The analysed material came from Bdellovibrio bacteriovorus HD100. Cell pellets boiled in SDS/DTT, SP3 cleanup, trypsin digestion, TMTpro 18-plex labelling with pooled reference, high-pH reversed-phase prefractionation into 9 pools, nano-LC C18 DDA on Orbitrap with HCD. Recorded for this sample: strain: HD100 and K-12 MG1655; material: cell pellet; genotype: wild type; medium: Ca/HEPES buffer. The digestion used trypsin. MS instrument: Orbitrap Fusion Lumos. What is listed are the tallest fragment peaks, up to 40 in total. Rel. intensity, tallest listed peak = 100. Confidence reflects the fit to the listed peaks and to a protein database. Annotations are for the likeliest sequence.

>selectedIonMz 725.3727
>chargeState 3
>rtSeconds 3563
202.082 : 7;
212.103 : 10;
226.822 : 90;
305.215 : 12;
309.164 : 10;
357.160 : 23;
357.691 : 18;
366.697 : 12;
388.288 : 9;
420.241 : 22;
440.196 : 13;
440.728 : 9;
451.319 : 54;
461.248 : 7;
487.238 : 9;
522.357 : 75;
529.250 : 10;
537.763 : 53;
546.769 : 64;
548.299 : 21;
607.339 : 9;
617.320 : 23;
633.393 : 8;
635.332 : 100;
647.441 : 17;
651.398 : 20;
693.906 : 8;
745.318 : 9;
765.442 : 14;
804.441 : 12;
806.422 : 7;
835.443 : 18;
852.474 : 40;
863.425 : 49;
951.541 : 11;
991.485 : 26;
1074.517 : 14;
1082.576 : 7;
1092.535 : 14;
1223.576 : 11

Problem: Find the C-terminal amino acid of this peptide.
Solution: Lysine, symbol K.

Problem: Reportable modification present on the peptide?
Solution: Reportable modification: yes; a TMTpro tag on the N-terminus and a TMTpro tag on K14.

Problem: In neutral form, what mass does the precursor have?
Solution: 2173.096 Da; that is (m/z − 1.00728) times 3.

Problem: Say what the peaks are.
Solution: SN internal at 202.082; tag ion at 305.215; PMQ internal at 357.160; b1 at 420.241; y1 at 451.319; y2 at 522.357; b2 at 548.299; a3 at 607.339; b3-18 at 617.320; y3-18 at 633.393; b3 at 635.332; y3 at 651.398; y4 at 765.442; y5-17 at 835.443; y5 at 852.474; b5 at 863.425; y6 at 951.541; b6 at 991.485; b7-18 at 1074.517; y7 at 1082.576; b7 at 1092.535; b8 at 1223.576

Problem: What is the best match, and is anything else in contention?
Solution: [TMTpro]-DQSPMQTMVSNEAK[TMTpro]
Match probability: 99%

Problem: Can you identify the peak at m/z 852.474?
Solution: Peak at m/z 852.474, assigned y5: the last 5 residues (SNEAK), charge 1+.

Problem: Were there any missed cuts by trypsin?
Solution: None present.

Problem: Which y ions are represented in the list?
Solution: y1, y2, y3, y4, y5, y6 and y7.

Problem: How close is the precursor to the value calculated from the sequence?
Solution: The error is -1.9 ppm, given a calculated m/z of 725.3741.